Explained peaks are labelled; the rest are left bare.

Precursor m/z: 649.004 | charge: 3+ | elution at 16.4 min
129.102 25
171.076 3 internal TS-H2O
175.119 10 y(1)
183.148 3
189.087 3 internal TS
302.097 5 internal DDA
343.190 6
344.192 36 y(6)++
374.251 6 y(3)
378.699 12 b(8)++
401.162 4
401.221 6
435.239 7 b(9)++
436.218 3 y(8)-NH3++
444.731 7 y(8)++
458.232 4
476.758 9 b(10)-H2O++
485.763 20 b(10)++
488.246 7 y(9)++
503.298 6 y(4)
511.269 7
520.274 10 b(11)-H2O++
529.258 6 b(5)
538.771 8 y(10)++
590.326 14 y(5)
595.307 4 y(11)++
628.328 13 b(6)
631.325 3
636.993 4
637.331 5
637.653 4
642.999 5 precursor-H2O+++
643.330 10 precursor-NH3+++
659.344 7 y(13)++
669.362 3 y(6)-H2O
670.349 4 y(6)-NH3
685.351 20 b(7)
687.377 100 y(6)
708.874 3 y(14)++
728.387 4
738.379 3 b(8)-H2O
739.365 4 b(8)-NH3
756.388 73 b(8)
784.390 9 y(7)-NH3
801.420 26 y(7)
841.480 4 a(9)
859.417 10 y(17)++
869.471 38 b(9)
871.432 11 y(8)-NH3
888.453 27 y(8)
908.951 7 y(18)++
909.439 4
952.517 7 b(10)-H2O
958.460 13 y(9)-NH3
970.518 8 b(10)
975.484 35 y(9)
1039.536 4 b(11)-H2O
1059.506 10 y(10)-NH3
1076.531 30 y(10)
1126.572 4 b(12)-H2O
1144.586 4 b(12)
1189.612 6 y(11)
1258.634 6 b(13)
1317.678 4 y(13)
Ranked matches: {"KVDDAVGALTSSNPSEAKR": 0.99}
PTMs: none
Molecular formula: C80H137N25O31
Calculated mass: 1943.9912 Da
Intensity explained: 90%
Backbone bonds with an ion: 15 of 18
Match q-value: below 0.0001
Protein: Outer membrane autotransporter barrel domain protein (Amuc_1283, B2URM3)
Location: 2668-2686
Protein's organism: Akkermansia muciniphila
Stretches of unproven order: D3-A5, A17-K18

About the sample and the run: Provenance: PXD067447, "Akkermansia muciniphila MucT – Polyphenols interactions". The specimen is from Akkermansia muciniphila ATCC BAA-835. Experimental condition: strain: MucT (ATCC BAA-835); material: cells; medium: basal medium; treatment: vehicle control; time: 21 h. Protease used: trypsin. Instrument used: Orbitrap Exploris 480. Fragmentation used: HCD.